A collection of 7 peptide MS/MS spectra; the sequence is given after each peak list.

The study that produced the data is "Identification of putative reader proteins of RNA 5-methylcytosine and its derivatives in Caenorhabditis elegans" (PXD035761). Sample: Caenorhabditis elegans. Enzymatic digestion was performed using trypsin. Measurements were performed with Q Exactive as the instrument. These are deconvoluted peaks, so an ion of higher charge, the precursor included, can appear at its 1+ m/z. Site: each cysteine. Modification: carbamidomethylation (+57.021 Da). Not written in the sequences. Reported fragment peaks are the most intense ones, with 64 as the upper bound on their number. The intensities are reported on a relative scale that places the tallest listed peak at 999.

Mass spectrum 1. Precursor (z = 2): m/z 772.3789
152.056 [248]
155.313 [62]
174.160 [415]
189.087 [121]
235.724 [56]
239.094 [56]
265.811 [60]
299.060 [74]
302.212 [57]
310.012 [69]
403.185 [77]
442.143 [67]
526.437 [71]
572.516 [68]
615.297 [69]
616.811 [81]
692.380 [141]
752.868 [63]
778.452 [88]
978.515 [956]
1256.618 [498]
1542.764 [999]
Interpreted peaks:
189.09,b2
403.19,b4
978.52,y8
1256.62,y10
Peptide candidates:
1) TSVDYPISYEELK [90%]
Order not shown by the fragments: T1-S2, P6-K13

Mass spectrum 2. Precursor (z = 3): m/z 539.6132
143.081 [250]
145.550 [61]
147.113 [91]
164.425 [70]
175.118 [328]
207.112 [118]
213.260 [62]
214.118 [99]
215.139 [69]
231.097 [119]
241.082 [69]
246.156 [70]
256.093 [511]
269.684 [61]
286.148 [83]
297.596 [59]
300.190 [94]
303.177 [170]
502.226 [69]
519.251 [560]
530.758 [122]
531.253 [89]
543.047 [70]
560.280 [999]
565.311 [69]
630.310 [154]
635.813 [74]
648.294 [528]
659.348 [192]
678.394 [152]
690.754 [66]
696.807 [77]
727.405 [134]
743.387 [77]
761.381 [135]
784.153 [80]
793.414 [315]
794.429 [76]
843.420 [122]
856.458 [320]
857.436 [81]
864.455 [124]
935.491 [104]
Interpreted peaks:
175.12,y1
286.15,y2-NH3
303.18,y2
502.23,y4-NH3
519.25,y4
648.29,y5
727.41,b6
761.38,y6
856.46,b7
Peptide candidates:
1) IRNLTEELESEQR [99%]
Order not shown by the fragments: I1-E6, S10-E11

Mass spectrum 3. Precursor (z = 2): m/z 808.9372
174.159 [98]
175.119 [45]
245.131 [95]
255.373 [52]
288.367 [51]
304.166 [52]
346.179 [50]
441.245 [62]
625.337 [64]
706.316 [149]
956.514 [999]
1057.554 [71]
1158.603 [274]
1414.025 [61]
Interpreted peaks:
175.12,y1
245.13,b2
346.18,b3
441.25,b4-H2O
956.51,y10
1057.55,y11
1158.60,y12
Peptide candidates:
1) MLTITTPASAAEIAAR [90%]
Order not shown by the fragments: M1-L2, P7-A15

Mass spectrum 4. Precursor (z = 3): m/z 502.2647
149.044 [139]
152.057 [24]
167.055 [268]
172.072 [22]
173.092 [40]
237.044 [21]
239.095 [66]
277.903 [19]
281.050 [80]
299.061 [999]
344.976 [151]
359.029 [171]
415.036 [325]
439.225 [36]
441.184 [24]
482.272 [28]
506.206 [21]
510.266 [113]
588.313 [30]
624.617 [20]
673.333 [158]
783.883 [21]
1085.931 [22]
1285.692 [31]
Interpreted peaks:
172.07,b2
439.23,y3
510.27,y4
673.33,y5
Peptide candidates:
1) GNTAVYLLYAYTR [90%]
Order not shown by the fragments: G1-N2, T3-L8, Y11-R13

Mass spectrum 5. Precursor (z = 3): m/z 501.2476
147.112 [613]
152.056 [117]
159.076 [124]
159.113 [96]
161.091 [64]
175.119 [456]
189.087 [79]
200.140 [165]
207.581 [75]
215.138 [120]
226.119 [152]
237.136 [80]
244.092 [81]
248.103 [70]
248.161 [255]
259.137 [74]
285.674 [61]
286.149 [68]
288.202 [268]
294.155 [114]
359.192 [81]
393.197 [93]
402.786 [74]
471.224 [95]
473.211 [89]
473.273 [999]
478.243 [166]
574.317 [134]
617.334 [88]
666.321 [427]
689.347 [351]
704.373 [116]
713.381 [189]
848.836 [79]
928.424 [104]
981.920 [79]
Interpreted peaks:
147.11,y1
200.14,a3
226.12,int. PQ
237.14,y4++
248.16,y2
294.16,int. GVH
359.19,y3-NH3
473.27,y4
574.32,y5
666.32,b7
689.35,y6
928.42,b9
Peptide candidates:
1) AGVHVDSFDTPQTK [90%]
Order not shown by the fragments: A1-S7, P11-Q12

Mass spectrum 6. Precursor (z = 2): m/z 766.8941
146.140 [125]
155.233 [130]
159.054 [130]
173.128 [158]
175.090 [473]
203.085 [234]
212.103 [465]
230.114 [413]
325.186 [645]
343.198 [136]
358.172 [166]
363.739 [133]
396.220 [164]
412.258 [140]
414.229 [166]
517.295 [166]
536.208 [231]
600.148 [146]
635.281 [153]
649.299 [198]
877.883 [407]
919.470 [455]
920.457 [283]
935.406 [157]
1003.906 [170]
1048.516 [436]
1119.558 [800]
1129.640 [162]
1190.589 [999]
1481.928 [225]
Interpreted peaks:
212.10,b3-H2O
230.11,b3
325.19,b4-H2O
343.20,b4
396.22,b5-H2O
414.23,b5
517.30,y5
919.47,y9
1048.52,y10
1119.56,y11
1190.59,y12
Peptide candidates:
1) AASLAAESTVDGEAIK [90%]
Order not shown by the fragments: A1-S3, S8-D11, G12-K16

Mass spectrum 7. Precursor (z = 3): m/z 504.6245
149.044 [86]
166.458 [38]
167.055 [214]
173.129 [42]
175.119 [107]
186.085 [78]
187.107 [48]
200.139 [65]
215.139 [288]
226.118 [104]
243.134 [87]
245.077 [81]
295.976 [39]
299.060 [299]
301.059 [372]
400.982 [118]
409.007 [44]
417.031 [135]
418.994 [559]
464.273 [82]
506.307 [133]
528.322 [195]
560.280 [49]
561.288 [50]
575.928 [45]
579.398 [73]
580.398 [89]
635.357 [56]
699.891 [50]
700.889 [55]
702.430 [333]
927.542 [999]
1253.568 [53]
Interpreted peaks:
175.12,y1
215.14,a2
226.12,int. PQ
243.13,b2
245.08,int. ED
464.27,y8++
506.31,y4
528.32,y9++
699.89,y12++
702.43,y6
927.54,y8
Peptide candidates:
1) IEDVKPQPVALFR [99%]
Order not shown by the fragments: D3-V4, P6-Q7, P8-V9, A10-F12